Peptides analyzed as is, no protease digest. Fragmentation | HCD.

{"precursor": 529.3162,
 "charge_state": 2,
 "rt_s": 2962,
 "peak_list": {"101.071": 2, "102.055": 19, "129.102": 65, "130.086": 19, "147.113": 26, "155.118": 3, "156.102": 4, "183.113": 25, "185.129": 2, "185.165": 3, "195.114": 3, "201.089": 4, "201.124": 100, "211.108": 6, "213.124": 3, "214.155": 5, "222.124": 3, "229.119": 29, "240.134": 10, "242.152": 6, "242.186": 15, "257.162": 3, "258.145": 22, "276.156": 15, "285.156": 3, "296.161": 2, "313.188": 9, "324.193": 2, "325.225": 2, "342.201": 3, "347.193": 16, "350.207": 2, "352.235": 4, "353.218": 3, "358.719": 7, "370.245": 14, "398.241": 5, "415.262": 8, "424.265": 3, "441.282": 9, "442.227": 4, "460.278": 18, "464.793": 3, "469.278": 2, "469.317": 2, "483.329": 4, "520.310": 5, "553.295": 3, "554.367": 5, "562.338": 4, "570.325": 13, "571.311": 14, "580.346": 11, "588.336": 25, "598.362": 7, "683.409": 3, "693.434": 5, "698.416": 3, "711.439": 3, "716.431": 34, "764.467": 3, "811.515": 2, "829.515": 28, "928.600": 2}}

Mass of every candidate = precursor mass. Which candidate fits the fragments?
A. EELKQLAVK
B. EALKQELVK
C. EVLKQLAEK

Option C. Matched b and y ions by option: 3 for A, 5 for B and 14 for C.

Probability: 99%
Fragment ions: 147.11: y1, 276.16: y2, 347.19: y3, 460.28: y4, 588.34: y5, 716.43: y6, 358.72: y6++, 829.52: y7, 415.26: y7++, 464.79: y8++, 229.12: b2, 342.20: b3, 598.36: b5, 711.44: b6, 129.10: y1-H2O, 130.09: y1-NH3, 258.15: y2-H2O, 570.33: y5-H2O, 571.31: y5-NH3, 698.42: y6-H2O, 350.21: y6-NH3++, 211.11: b2-H2O, 324.19: b3-H2O, 580.35: b5-H2O, 693.43: b6-H2O, 764.47: b7-H2O, 102.06: a1, 201.12: a2, 520.31: parent-H2O++, 185.13: int. LA, 201.09: int. AE, 214.16: int. QL-CO, 242.15: int. QL, 242.19: int. LK, 257.16: int. KQ, 313.19: int. QLA, 370.25: int. LKQ, 441.28: int. KQLA, 442.23: int. QLAE, 469.32: int. VLKQ, 483.33: int. LKQL, 101.07: immonium Q